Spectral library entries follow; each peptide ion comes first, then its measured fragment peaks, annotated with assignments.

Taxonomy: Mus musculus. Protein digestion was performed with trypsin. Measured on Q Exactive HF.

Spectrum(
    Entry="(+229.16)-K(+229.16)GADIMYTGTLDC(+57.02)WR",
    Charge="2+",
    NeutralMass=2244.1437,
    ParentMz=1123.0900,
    peaks={155.082: 18, 158.093: (8, "y1-NH3"), 169.134: 9, 171.077: 13, 173.150: 8, 175.119: (35, "y1"), 183.150: 14, 188.160: 9, 226.119: 10, 230.171: (100, "whole tag"), 319.123: 12, 344.172: (8, "y2-NH3"), 376.276: 14, 415.761: 18, 469.241: 9, 489.252: 48, 504.203: (8, "y3-NH3"), 521.230: (76, "y3"), 537.824: 11, 559.434: (14, "a1"), 587.430: (22, "b1"), 633.306: 13, 644.453: (8, "b2"), 704.380: 11, 732.375: 13, 789.395: 25, 830.516: (56, "b4"), 892.466: 24, 907.411: (9, "y7"), 943.597: (12, "b5"), 957.524: 11, 977.601: 9, 985.518: 12, 1042.539: 14, 1063.529: 11, 1074.643: (12, "b6"), 1316.672: 12, 1415.649: (24, "y11"), 1658.732: (8, "y14"), 2088.029: 9}
)
Posterior probability: 0.90

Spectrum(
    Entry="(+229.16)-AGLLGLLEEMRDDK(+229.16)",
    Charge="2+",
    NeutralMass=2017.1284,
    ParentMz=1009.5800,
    peaks={173.150: 6, 176.160: 6, 186.153: 6, 188.160: 8, 230.171: (100, "whole tag"), 273.213: (20, "a1"), 301.208: (23, "b1"), 358.229: (42, "b2"), 376.276: (49, "y1"), 443.319: (35, "a3"), 471.314: (49, "b3"), 491.303: (18, "y2"), 518.203: (6, "MRDD internal"), 556.403: (8, "a4"), 584.398: (23, "b4"), 606.332: (7, "y3"), 641.420: (31, "b5"), 726.510: (11, "a6"), 754.504: (21, "b6"), 821.939: (18, "b13++"), 830.945: 17, 867.588: (11, "b7"), 893.473: (17, "y5"), 979.557: 5, 996.634: (12, "b8"), 1001.064: (16, "p-NH3++"), 1022.514: (7, "y6"), 1125.676: (10, "b9"), 1264.643: (7, "y8"), 1434.748: (14, "y10"), 1485.743: 6, 1527.846: (6, "b12"), 1547.835: (8, "y11"), 1642.870: (11, "b13"), 1660.894: 6, 1717.935: (6, "y13"), 1843.988: 7, 1846.006: 6, 1860.010: 6, 1861.015: 23}
)
Posterior probability: 0.99